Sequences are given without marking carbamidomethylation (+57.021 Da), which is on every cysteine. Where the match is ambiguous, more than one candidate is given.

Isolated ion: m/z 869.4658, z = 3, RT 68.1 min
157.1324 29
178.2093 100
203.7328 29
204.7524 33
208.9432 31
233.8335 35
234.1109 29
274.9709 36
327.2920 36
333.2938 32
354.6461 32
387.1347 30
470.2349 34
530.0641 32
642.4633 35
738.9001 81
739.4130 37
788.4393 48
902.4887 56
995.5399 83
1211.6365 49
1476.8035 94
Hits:
1. AINNGFSVVEVPITFTERELGVSK, probable
Elemental formula: C117H188N30O37
Intensity explained: 47%
Backbone bonds with an ion: 6 of 23
Peak identities: 157.1324 a2, 470.2349 b5, 738.9001 y13++, 788.4393 y14++, 902.4887 b9, 995.5399 y18++, 1211.6365 y22++, 1476.8035 y13

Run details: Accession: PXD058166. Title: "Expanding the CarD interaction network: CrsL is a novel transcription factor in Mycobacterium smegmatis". Sample species: Mycolicibacterium smegmatis. The sample: material: cells; genotype: ApeB-FLAG; treatment: anhydrotetracycline induction; dose: 10 ng/mL anhydrotetracycline; time: stationary phase (24 h); medium: Middlebrook 7H9 with 0.2% glycerol and 0.05% Tween 80; extract: anti-FLAG immunoprecipitation eluate. Proteins were digested with trypsin. MS/MS on Orbitrap Fusion Lumos, fragmentation by HCD.